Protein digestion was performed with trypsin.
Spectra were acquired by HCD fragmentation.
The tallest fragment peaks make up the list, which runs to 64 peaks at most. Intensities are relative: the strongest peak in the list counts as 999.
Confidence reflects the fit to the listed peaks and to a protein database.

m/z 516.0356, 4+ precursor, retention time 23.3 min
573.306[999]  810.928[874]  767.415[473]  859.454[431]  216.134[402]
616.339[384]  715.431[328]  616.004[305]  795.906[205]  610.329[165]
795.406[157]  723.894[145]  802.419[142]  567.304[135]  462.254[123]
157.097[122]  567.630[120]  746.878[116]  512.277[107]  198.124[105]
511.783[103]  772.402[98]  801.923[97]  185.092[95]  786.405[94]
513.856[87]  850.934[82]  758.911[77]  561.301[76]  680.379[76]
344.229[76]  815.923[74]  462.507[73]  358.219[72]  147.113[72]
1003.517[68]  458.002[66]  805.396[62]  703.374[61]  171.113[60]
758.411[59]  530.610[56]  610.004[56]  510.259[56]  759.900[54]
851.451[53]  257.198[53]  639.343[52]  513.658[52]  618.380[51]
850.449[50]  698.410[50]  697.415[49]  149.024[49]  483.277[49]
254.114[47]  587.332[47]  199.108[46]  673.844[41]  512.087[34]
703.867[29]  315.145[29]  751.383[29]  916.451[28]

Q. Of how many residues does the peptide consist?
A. 19 residues in total.

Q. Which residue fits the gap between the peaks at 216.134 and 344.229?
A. Delta = 128.095; match: lysine (K) (residue mass 128.095).

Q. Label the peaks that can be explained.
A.
147.113 y1 +K
618.380 y5
715.431 y6 +P
358.219 y6++
680.379 y12++
723.894 y13++ +S
767.415 y14++ +S
810.928 y15++ +S
859.454 y16++ +P
573.306 y16+++
616.004 y17+++ +K
462.254 y17++++
216.134 b2 +SK
344.229 b3 +K
673.844 b13++
698.410 y6-NH3
758.411 y14-H2O++
801.923 y15-H2O++
802.419 y15-NH3++
850.449 y16-H2O++
850.934 y16-NH3++
198.124 b2-H2O
199.108 b2-NH3
511.783 p-NH3++++
157.097 int. PS-CO
185.092 int. PS
257.198 int. KK
462.507 y17++++ M+1
616.339 y17+++ M+1
758.911 y14-H2O++ M+1

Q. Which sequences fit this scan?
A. SKKPSSSSLRNSSPIRMAK
Posterior probability: 99%